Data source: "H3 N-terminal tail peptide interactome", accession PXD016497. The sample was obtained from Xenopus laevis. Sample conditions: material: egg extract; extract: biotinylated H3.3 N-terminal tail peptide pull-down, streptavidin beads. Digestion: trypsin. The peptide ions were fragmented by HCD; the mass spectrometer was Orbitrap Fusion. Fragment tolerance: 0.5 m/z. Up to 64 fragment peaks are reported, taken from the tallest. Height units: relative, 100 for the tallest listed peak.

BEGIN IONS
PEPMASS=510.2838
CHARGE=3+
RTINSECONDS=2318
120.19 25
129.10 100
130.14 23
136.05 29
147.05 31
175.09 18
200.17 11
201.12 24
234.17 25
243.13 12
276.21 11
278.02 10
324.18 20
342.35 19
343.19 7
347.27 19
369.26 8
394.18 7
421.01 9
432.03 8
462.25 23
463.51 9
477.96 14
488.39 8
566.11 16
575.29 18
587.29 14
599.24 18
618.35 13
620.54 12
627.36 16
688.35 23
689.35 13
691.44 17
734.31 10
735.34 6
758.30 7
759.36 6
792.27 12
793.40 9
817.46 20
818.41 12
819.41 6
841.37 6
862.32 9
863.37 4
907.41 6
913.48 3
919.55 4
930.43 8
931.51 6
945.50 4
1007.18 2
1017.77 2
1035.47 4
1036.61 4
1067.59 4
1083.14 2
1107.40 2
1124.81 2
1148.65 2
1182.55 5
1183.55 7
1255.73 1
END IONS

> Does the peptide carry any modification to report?
Nope.

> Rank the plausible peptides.
FKEGHLEIIDISK
Estimated probability: 99%

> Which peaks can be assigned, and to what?
147.05 (y1), 234.17 (y2), 347.27 (y3), 575.29 (y5), 688.35 (y6), 817.46 (y7), 930.43 (y8), 627.36 (y11²⁺), 691.44 (y12²⁺), 276.21 (b2), 599.24 (b5), 841.37 (b7), 421.01 (b7²⁺), 477.96 (b8²⁺), 1182.55 (b10), 129.10 (y1-H2O), 913.48 (y8-NH3), 618.35 (y11-H2O²⁺), 462.25 (y4 or b4), 689.35 (y6 isotope), 818.41 (y7 isotope), 931.51 (y8 isotope)

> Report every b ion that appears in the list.
b2, b5, b7, b8 and b10.